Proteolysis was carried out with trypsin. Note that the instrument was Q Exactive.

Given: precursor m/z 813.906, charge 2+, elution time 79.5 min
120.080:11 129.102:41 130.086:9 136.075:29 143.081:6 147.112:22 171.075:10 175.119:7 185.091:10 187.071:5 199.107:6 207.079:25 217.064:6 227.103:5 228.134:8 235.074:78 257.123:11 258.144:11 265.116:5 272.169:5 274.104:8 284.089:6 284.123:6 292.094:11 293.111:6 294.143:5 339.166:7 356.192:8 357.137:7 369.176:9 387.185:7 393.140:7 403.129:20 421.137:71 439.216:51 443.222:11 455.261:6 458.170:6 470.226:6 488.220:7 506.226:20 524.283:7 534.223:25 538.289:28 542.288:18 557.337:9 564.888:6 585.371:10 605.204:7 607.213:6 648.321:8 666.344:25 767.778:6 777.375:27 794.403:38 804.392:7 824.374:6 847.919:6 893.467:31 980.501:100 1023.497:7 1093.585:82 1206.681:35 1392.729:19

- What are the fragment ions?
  {"980.501": "y8", "1093.585": "y9", "235.074": "b2", "421.137": "b4", "439.216": "y3", "129.102": "y1-H2O", "794.403": "y6", "1206.681": "y10", "893.467": "y7", "136.075": "imm Y", "538.289": "y4", "777.375": "y6-NH3", "534.223": "b5", "207.079": "a2", "666.344": "y5", "147.112": "y1", "506.226": "a5", "403.129": "b4-H2O", "1392.729": "y12", "292.094": "b3", "257.123": "int QQ", "443.222": "int SVQQ", "258.144": "y2-H2O", "171.075": "b2-CH4SO", "130.086": "y1-NH3", "356.192": "int VQQ", "228.134": "int VQ", "274.104": "int SGE", "357.137": "b4-CH4SO", "393.140": "a4", "387.185": "int SGEI", "470.226": "b5-CH4SO", "293.111": "int YE", "217.064": "b2-H2O", "455.261": "int VQQV", "265.116": "int YE-CO", "187.071": "int GE"}

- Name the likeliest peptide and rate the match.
  M[+15.9949]SGEILSVQQVYEK, 99%

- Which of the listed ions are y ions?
  y1, y3, y4, y5, y6, y7, y8, y9, y10 and y12.